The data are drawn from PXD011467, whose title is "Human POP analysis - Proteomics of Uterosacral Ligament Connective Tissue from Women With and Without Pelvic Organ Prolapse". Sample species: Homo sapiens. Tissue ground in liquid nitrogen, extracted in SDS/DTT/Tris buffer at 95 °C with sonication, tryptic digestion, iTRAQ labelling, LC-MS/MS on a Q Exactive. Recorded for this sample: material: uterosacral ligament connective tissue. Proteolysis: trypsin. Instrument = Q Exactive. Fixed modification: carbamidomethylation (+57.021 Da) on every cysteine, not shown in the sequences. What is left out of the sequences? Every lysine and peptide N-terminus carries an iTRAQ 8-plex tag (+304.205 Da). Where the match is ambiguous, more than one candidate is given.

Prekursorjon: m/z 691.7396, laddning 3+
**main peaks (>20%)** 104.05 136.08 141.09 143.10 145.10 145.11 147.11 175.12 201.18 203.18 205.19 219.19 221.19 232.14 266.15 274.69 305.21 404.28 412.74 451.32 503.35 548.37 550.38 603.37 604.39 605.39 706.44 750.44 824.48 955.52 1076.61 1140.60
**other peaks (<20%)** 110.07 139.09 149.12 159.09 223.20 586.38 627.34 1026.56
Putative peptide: VVTYGMANLLTGPK selected as M+1 (prob. 90%)
Formula: C80[13C]14H158N22[15N]2O25S
Intensity explained: 49%
Cleavages seen: 11 of 13
Measured neutral mass: 2072.197 Da (M+1 peak)
Residues whose order the peaks leave open: Y4-G5
Explained peaks: {"imm. M": 104.05, "imm. Y": 136.08, "y2 2+": 274.69, "cleaved tag": 305.21, "b1": 404.28, "y1": 451.32, "b2": 503.35, "y2": 548.37, "b3-H2O": 586.38, "b3": 604.39, "y3": 605.39, "y4": 706.44, "b5": 824.48, "b6": 955.52, "b7": 1026.56, "b8": 1140.60}